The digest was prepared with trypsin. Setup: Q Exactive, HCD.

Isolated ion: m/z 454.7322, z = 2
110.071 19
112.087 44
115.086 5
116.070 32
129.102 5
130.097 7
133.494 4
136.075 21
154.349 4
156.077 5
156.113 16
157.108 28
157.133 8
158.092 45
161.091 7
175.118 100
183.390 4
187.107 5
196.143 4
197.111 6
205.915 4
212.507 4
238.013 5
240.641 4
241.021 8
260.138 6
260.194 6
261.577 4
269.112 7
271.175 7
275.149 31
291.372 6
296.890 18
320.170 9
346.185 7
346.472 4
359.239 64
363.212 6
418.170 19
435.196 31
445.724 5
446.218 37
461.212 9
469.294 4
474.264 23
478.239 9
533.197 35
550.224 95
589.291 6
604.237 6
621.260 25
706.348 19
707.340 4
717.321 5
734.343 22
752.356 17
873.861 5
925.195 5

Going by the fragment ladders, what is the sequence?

From precursor m/z 454.7322 and charge 2+, the neutral mass comes to 907.450 Da.

We read the y series from the C-terminus, starting from water plus a proton (19.018):
y1 175.118: +156.100 = R
y3 359.239: +184.121 = a gap (could be A + L/I, in either order)
y4 474.264: +115.025 = D
y5 589.291: +115.027 = D
y6 752.356: +163.065 = Y
Going from the last y ion to the whole peptide (MH+): 156.10 = R

b series, N-terminal end first, starting from the mass of a proton (1.007):
b2 320.170: +319.163 = a gap (could be R + Y, in either order)
b3 435.196: +115.026 = D
b4 550.224: +115.028 = D
b5 621.260: +71.036 = A
b6 734.343: +113.083 = L/I
MH+ - H2O - last b ion: 156.10 = R

The match is RYDDALR (calculated mass 907.451 Da). The masses do not tell L from I, so that choice is not read from the ladders.

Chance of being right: 0.99
Fragment matches:
112.087	immonium R-NH3
136.075	immonium Y
157.108	y1-H2O
158.092	y1-NH3
175.118	y1
271.175	y2-NH3
320.170	b2
359.239	y3
418.170	b3-NH3
435.196	b3
445.724	precursor-H2O(2+)
446.218	precursor-NH3(2+)
474.264	y4
533.197	b4-NH3
550.224	b4
589.291	y5
604.237	b5-NH3
621.260	b5
706.348	a6
717.321	b6-NH3
734.343	b6
752.356	y6